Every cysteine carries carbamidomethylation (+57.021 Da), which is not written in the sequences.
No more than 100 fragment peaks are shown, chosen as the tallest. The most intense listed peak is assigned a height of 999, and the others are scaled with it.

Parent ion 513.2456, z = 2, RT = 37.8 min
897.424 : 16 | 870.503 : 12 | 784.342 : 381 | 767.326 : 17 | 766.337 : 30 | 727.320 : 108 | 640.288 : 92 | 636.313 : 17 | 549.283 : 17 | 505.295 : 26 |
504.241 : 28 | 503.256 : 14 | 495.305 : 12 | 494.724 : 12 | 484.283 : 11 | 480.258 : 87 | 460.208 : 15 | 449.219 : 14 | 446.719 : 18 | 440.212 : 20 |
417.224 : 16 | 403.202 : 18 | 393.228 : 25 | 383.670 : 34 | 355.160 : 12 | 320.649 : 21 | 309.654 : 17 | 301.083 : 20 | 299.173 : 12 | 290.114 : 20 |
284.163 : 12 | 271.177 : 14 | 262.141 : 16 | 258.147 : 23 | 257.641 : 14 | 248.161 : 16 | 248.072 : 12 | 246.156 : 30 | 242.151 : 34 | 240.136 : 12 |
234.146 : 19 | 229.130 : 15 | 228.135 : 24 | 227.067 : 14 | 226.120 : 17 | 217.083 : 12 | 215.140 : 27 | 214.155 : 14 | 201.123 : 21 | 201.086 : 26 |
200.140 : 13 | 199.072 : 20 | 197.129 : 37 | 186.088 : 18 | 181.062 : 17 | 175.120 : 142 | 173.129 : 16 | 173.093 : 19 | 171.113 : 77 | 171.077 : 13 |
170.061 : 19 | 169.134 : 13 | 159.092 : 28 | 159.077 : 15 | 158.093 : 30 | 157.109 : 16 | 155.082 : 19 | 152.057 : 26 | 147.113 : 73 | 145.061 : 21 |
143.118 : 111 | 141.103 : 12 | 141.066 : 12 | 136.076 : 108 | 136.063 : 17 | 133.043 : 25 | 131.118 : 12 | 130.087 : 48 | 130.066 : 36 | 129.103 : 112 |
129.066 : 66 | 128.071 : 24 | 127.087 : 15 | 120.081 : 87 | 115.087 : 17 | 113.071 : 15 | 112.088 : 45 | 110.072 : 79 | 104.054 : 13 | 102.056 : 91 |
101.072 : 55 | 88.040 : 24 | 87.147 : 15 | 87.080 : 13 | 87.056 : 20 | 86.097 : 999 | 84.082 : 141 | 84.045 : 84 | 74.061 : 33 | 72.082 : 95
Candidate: AGLGSCSFAR
Probability correct: 99%
Molecular formula: C42H68N14O14S
Calculated monoisotopic mass: 1024.4760 Da
Explained intensity: 60%
Bonds covered: 8 of 9
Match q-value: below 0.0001
Protein match: Ran-binding protein 10 (RANBP10, Q6VN20)
Species: Homo sapiens
Measured neutral mass: 1024.477 Da
Peak labels: 175.120 (y1), 246.156 (y2), 393.228 (y3), 480.258 (y4), 640.288 (y5), 320.649 (y5 2+), 727.320 (y6), 784.342 (y7), 897.424 (y8), 449.219 (y8 2+), 129.066 (b2), 242.151 (b3), 299.173 (b4), 157.109 (y1-H2O), 158.093 (y1-NH3), 229.130 (y2-NH3), 355.160 (y6-H2O 2+), 766.337 (y7-H2O), 383.670 (y7-H2O 2+), 440.212 (y8-H2O 2+), 101.072 (a2), 214.155 (a3), 271.177 (a4), 504.241 (precursor-H2O 2+), 143.118 (internal-GL-CO), 145.061 (internal-GS), 171.113 (internal-GL), 228.135 (internal-GLG), 240.136 (internal-LGS-H2O), 248.072 (internal-SC), 258.147 (internal-LGS), 86.097 (imm(L/I)), 112.088 (imm(R-NH3)), 120.081 (imm(F)), 133.043 (imm(C(cam)))

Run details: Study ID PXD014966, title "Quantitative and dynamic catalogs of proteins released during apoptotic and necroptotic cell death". The sample is from Homo sapiens. Sample details: time: 3 h; method: label-free. Proteolysis: trypsin. Fragmentation technique: HCD.